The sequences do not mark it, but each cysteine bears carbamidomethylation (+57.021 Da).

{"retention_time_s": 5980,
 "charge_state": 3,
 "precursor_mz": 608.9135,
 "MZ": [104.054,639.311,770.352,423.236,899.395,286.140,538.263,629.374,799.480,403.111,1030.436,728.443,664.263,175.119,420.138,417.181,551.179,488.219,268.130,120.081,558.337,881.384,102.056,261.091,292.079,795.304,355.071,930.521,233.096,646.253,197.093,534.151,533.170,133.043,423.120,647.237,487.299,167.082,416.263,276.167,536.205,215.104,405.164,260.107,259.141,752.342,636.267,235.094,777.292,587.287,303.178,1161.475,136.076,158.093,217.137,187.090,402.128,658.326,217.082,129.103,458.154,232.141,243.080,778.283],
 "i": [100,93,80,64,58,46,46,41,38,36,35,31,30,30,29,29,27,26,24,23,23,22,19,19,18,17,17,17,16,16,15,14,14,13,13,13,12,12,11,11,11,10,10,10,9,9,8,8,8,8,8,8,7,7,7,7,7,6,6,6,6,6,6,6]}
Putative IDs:
#1 QMCMIMMEMTDFTR (confident, 99%)
PTMs: only the fixed ones
Elemental formula: C73H121N19O23S6
Mass error: -1.1 ppm
Measured neutral mass: 1823.719 Da
Explained peaks: 102.056 is imm. E; 104.054 is imm. M; 120.081 is imm. F; 133.043 is imm. C(cam); 158.093 is y1-NH3; 175.119 is y1; 217.082 is internal TD; 233.096 is internal MT; 243.080 is b2-NH3; 259.141 is y2-NH3; 260.107 is b2; 261.091 is internal ME; 276.167 is y2; 292.079 is internal MC; 402.128 is b3-H2O; 403.111 is b3-NH3; 405.164 is internal CMI; 420.138 is b3; 423.120 is internal MCM; 423.236 is y3; 533.170 is b4-H2O; 534.151 is b4-NH3; 536.205 is internal MCMI; 538.263 is y4; 551.179 is b4; 636.267 is a5; 639.311 is y5; 646.253 is b5-H2O; 647.237 is b5-NH3; 664.263 is b5; 752.342 is y6-H2O; 770.352 is y6; 777.292 is b6-H2O; 778.283 is b6-NH3; 795.304 is b6; 881.384 is y7-H2O; 899.395 is y7; 1030.436 is y8; 1161.475 is y9

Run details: Sampled organism(s): Homo sapiens. Sample conditions: material: bladder tissue; method: LC-MS/MS, Q Exactive HF. The protease here was trypsin. Fragmentation used: HCD.